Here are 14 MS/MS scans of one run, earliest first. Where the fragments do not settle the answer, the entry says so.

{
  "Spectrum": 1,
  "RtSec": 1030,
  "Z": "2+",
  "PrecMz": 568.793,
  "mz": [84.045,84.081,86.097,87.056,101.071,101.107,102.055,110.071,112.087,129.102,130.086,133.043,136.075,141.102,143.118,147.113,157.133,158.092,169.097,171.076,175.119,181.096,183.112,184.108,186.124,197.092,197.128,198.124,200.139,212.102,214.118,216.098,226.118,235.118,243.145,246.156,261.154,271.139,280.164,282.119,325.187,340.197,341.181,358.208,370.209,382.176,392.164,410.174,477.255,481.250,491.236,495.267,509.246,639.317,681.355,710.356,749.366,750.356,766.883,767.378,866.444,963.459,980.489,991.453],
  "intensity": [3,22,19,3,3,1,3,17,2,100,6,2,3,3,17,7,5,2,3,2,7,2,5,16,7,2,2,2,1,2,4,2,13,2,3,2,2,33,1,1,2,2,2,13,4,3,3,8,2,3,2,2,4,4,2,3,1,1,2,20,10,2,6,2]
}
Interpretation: (+57.02)-VNVGAGSHPNK
Certainty: 0.90
Chemical formula: C47H77N17O16 | Calculated mass: 1135.5734 Da
Annotation:
mz,ion
84.081,immonium K-NH3
87.056,immonium N
101.107,immonium K
110.071,immonium H
129.102,a1
130.086,y1-NH3
147.113,y1
184.108,PN-CO internal
186.124,NV-CO internal
212.102,PN internal
214.118,NV internal
216.098,AGS internal
235.118,HP internal
243.145,a2
261.154,y2
271.139,b2
282.119,GSH internal
340.197,y3-H2O
341.181,y3-NH3
358.208,y3
370.209,b3
477.255,y4-H2O
495.267,y4
639.317,y6
710.356,y7
749.366,y8-H2O
750.356,y8-NH3
767.378,y8
866.444,y9
963.459,y10-NH3
980.489,y10

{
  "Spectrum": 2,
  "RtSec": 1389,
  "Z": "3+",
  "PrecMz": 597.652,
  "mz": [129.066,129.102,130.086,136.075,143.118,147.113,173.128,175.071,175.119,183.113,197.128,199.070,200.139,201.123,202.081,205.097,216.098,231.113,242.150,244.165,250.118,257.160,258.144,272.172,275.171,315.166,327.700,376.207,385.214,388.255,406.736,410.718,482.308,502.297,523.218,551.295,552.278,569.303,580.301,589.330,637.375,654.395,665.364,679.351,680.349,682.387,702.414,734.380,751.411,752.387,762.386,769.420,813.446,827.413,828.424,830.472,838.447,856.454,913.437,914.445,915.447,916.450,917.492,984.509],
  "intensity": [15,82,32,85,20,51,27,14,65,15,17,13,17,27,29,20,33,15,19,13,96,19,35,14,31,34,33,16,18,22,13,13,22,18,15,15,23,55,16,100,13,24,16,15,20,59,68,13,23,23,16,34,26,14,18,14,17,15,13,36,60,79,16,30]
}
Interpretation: ATGNPKHPFSKFGTGNK selected as M+3
Certainty: 0.45
Other possibilities: MISEELVAASRTQVQK selected as M+1 (prob. 0.15)
Annotation for the leading candidate:
mz,ion
129.102,y1-H2O
130.086,y1-NH3
147.113,y1
376.207,y7++
410.718,y8-H2O++
551.295,b6-H2O
552.278,b6-NH3
569.303,b6
665.364,y12-H2O++
734.380,y7-NH3
751.411,y7
838.447,y8

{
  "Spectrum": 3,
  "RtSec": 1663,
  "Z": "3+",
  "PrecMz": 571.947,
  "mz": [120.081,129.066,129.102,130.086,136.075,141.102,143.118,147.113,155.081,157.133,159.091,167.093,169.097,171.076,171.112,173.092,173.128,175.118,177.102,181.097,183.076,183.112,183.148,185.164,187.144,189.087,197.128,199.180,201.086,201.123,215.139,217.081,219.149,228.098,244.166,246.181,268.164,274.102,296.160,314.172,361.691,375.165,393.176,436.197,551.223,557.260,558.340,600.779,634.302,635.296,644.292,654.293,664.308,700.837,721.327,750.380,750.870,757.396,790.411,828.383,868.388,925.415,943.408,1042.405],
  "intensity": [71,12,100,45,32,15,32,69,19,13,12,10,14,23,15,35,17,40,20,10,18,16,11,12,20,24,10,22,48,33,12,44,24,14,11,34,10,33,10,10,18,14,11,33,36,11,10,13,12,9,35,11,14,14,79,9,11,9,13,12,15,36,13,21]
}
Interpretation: EALLSSAVDH(+57.02)GSDEVK
Certainty: 0.70
Annotation:
mz,ion
129.102,y1-H2O
130.086,y1-NH3
147.113,y1
173.092,a2
183.076,b2-H2O
201.086,b2
246.181,y2
296.160,b3-H2O
314.172,b3
557.260,y10++
600.779,y11++
634.302,y6
644.292,y12++
700.837,y13++
828.383,y7
943.408,y8

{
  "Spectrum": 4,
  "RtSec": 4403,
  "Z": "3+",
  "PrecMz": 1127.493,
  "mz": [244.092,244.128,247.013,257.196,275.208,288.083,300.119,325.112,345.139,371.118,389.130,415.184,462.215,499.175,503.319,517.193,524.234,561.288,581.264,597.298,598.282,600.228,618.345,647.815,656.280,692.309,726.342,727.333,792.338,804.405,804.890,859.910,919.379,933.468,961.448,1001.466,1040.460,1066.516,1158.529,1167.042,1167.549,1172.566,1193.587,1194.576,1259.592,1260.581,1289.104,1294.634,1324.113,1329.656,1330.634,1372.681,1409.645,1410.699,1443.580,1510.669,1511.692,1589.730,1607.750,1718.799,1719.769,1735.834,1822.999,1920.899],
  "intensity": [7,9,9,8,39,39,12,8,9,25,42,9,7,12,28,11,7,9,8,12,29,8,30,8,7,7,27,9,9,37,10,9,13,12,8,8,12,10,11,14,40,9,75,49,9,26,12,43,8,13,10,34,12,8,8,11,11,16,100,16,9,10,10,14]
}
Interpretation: DGDTQTDAGGEPDSLGQQPTDTPYEWDLDKK selected as M+1
Certainty: 0.50
Other possibilities: DGDTQTDAGGEPDSLGQ(+0.98)QPTDTPYEWDLDKK (prob. 0.20); DGDTQTDAGGEPDSLGQQ(+0.98)PTDTPYEWDLDKK (prob. 0.10)
Annotation for the leading candidate:
mz,ion
244.092,DAG internal
244.128,DK internal
257.196,y2-H2O
275.208,y2
288.083,b3
300.119,PDS internal
345.139,DTQ internal
371.118,b4-H2O
389.130,b4
415.184,PTDT internal
499.175,b5-H2O
503.319,y4
517.193,b5
597.298,y9++
598.282,PDSLGQ internal
600.228,b6-H2O
618.345,y5
647.815,y10++
859.910,y14-NH3++
933.468,y7
1158.529,y20-NH3++
1167.042,y20++
1167.549,y20++ 13C
1193.587,y9
1294.634,y10
1324.113,y24++
1409.645,y11
1589.730,y13-H2O
1607.750,y13
1718.799,y14-NH3
1735.834,y14
1920.899,y16

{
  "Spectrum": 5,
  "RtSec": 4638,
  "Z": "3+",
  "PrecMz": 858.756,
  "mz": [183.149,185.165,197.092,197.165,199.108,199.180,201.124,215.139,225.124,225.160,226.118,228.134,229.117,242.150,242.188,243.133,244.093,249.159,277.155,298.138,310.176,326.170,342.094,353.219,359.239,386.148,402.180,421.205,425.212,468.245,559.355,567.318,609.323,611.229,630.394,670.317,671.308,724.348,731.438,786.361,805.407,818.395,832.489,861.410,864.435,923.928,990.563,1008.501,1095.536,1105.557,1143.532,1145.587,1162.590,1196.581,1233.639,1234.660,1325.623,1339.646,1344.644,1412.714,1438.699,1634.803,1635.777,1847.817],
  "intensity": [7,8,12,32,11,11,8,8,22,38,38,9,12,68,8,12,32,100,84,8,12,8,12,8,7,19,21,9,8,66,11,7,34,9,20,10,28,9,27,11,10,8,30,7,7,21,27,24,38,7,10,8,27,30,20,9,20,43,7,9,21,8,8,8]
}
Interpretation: ESEQELHEGAKTLEC(+57.02)TMRGVLR selected as M+1
Certainty: 0.45
Annotation:
mz,ion
609.323,y10-NH3++
670.317,b12++
731.438,y6
832.489,y7
1105.557,y19-H2O++
1143.532,b20++
1234.660,y10
1339.646,b12

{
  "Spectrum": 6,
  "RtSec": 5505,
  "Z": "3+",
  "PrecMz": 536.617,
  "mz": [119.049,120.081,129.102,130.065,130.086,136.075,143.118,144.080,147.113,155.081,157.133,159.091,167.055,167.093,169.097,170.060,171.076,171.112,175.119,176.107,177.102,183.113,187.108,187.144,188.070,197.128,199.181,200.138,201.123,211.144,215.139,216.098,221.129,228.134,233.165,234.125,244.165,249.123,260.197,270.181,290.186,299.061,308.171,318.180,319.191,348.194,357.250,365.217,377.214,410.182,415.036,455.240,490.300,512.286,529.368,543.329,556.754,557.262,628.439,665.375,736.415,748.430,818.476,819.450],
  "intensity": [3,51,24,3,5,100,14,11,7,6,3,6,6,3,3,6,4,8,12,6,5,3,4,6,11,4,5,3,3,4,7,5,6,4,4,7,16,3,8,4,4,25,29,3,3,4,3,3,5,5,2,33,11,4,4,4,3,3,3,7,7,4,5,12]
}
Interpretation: (+57.02)-GTDVNVFNTILTTR
Certainty: 0.40
Annotation:
mz,ion
120.081,immonium F
175.119,y1
216.098,b2
377.214,y3
490.300,y4
818.476,y7

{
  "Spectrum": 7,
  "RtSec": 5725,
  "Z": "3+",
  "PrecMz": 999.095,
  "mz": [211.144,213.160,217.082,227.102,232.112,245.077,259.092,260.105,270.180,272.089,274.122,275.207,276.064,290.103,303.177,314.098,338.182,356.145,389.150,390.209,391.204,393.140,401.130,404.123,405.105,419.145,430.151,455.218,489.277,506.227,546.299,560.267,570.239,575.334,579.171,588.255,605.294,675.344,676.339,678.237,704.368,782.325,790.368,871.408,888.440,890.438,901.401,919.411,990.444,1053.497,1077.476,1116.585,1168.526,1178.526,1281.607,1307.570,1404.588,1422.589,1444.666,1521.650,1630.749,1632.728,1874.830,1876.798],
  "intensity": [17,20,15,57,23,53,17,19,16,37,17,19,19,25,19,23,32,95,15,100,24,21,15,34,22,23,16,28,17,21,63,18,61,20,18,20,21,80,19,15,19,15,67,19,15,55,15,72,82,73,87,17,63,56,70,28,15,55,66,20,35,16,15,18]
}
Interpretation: SSDEC(+57.02)VVALC(+57.02)DQ(+0.98)WYLDYGEENWKK
Certainty: 0.80
Other possibilities: SSDEC(+57.02)VVALC(+57.02)DQWYLDYGEENWKK selected as M+1 (prob. 0.15)
Annotation for the leading candidate:
mz,ion
270.180,VVA internal
272.089,b3-H2O
275.207,y2
290.103,b3
389.150,EC(+57.02)V internal
401.130,b4-H2O
405.105,DEC(+57.02) internal
419.145,b4
575.334,y4
579.171,b5
678.237,b6
704.368,y5
871.408,y13-H2O++
890.438,y7
1053.497,y8
1168.526,y9
1281.607,y10
1444.666,y11
1630.749,y12
1874.830,y14

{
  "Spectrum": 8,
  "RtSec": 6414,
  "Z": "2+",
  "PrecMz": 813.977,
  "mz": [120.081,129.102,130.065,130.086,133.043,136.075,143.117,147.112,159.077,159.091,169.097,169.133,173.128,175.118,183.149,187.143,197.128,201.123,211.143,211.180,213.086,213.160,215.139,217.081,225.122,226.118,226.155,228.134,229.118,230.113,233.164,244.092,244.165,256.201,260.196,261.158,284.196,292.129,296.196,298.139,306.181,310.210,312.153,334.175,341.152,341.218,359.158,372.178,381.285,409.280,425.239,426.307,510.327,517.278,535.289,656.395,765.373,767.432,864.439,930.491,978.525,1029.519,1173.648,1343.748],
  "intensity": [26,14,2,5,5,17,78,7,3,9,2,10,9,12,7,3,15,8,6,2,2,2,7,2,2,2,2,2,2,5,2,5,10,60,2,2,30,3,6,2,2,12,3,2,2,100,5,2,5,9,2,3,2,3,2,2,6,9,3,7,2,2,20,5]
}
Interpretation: (+57.02)-ILGIPVIVTEQYPK
Certainty: 0.75
Annotation:
mz,ion
129.102,y1-H2O
130.086,y1-NH3
136.075,immonium Y
143.117,a1
147.112,y1
169.133,PV-CO internal
173.128,VT-CO internal
183.149,IP-CO internal
197.128,PV internal
201.123,VT internal
211.143,IP internal
213.160,VI internal
226.155,y2-H2O
244.165,y2
256.201,a2
284.196,b2
292.129,QY internal
310.210,IPV internal
341.218,b3
359.158,TEQ internal
409.280,PVIV internal
510.327,PVIVT internal
517.278,y4-H2O
535.289,y4
765.373,y6
864.439,y7
1173.648,y10
1343.748,y12

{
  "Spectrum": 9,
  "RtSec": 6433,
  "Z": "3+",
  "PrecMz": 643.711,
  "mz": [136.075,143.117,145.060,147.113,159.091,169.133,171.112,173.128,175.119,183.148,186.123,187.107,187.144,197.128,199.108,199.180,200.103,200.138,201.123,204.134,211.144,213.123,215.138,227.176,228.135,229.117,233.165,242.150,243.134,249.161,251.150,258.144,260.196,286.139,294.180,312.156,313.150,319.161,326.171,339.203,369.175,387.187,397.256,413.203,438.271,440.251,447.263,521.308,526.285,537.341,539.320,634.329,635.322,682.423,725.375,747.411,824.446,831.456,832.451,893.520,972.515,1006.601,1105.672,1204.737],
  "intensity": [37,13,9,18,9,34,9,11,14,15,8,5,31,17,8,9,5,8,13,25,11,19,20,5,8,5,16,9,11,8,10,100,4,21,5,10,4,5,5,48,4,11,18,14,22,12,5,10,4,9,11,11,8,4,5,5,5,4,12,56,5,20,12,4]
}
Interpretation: (+57.02)-DITPLQVVLPNTALHLK
Certainty: 0.65
Annotation:
mz,ion
145.060,a1
147.113,y1
258.144,a2
260.196,y2
286.139,b2
313.150,PNT internal
339.203,PLQ internal
369.175,b3-H2O
387.187,b3
397.256,y3
438.271,PLQV internal
440.251,TPLQ internal
447.263,y8++
537.341,PLQVV internal
634.329,PNTALH internal
682.423,y6
725.375,b6
824.446,b7
893.520,y8
1006.601,y9
1105.672,y10
1204.737,y11

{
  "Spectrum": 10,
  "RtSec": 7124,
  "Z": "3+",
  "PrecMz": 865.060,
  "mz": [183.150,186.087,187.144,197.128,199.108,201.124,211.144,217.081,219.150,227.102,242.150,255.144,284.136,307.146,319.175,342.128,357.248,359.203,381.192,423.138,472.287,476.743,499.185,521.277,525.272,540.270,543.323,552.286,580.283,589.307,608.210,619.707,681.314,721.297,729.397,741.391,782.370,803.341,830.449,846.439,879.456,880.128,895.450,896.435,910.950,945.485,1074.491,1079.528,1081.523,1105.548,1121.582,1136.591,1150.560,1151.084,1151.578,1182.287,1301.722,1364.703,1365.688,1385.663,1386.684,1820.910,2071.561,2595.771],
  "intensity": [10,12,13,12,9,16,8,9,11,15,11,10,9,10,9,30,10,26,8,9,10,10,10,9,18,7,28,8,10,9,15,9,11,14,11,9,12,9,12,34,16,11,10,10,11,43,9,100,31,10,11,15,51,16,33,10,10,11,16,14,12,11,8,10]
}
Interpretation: (+57.02)-GAFC(+57.02)DLVWSDPEDVDTWAISPR
Certainty: 0.75
Annotation:
mz,ion
186.087,b2
255.144,y2-NH3
342.128,DPE internal
359.203,y3
472.287,y4
543.323,y5
580.283,y10++
608.210,b5
721.297,b6
729.397,y6
830.449,y7
945.485,y8
1385.663,y12

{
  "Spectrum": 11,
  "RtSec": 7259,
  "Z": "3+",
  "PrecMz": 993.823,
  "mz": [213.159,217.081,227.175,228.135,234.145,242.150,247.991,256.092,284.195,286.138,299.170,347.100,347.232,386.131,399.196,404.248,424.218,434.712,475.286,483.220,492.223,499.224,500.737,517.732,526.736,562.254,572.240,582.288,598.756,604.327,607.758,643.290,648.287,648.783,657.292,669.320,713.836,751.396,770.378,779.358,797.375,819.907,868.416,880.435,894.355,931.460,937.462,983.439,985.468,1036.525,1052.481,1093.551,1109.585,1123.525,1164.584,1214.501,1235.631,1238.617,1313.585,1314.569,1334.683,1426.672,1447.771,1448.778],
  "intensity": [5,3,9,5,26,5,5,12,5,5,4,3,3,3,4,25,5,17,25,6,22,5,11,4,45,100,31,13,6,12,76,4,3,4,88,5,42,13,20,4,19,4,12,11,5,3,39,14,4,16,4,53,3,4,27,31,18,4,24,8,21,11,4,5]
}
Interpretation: DQMAATEQDKTPLQQKLDEFGEQLSK selected as M+1
Certainty: 0.50
Annotation:
mz,ion
234.145,y2
347.232,y3
475.286,y4
604.327,y5
779.358,b14++
937.462,y8
1052.481,y9

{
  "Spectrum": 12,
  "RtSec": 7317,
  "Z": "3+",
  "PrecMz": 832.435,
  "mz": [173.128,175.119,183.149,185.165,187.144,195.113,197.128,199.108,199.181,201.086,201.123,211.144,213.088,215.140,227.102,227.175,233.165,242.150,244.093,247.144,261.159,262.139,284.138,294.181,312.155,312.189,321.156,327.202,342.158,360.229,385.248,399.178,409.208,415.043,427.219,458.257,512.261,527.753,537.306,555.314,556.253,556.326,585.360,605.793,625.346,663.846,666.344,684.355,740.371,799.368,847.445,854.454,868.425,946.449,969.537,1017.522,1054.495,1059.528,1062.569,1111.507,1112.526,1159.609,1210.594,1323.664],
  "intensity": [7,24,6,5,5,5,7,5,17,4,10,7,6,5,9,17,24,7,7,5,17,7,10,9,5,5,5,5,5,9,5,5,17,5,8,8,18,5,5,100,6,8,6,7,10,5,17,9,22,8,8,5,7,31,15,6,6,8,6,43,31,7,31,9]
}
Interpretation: (+57.02)-FHGILDQGEGVLIIFDEPPVDK
Certainty: 0.55
Other possibilities: FH(+57.02)GILDQGEGVLIIFDEPPVDK (prob. 0.20)
Annotation for the leading candidate:
mz,ion
195.113,PP internal
197.128,PV internal
199.108,EP-CO internal
199.181,IL-CO internal
227.102,EP internal
227.175,IL internal
233.165,IF-CO internal
244.093,DQ internal
261.159,IF internal
262.139,y2
294.181,PPV internal
312.155,PVD internal
342.158,b2
399.178,b3
409.208,PPVD internal
458.257,y4
512.261,b4
527.753,b9++
537.306,y5-H2O
555.314,y5
556.253,b10++
605.793,b11++
625.346,b5
666.344,y6-H2O
684.355,y6
740.371,b6
799.368,y7
868.425,b7
946.449,y8
1054.495,b9
1059.528,y9
1111.507,b10
1210.594,b11
1323.664,b12

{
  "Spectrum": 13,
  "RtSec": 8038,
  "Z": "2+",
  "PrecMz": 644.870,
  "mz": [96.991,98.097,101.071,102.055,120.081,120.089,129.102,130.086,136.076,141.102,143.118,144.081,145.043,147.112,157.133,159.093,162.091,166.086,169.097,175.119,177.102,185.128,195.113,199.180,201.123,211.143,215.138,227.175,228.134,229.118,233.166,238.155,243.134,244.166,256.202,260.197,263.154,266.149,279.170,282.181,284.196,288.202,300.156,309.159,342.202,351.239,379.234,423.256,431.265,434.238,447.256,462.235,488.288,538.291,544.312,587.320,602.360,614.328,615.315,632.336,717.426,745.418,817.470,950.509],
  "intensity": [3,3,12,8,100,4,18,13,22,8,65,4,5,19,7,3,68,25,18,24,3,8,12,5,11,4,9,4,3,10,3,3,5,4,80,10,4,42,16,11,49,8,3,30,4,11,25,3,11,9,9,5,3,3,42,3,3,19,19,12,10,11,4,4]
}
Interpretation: (+57.02)-LLFGSGLPPALF
Certainty: 0.70
Annotation:
mz,ion
120.081,immonium F
141.102,PA-CO internal
143.118,a1
157.133,AL-CO internal
166.086,y1
169.097,PA internal
185.128,AL internal
195.113,PP internal
211.143,LP internal
256.202,a2
266.149,PPA internal
279.170,y2
282.181,PAL internal
284.196,b2
379.234,LPPA internal
431.265,b3
447.256,y4
488.288,b4
544.312,y5
614.328,b6-H2O
632.336,b6
717.426,a7
745.418,b7

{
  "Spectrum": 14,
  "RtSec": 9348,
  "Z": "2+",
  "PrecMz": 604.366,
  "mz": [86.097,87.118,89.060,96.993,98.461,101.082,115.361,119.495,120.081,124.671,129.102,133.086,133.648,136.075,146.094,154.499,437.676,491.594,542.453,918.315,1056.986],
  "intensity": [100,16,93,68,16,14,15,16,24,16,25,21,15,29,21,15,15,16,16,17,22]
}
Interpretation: KKWNHLKPR selected as M+1
Certainty: 0.55
Annotation:
mz,ion
86.097,immonium L/I

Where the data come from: The sample comes from Homo sapiens. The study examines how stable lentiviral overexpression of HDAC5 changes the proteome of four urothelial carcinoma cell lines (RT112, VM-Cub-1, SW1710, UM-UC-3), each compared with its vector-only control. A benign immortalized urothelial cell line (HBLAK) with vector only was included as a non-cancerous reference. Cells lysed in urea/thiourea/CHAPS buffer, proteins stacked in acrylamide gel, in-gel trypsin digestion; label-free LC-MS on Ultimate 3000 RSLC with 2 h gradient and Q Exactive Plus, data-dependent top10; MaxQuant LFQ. Digestion was done with trypsin. Peptides were fragmented with HCD.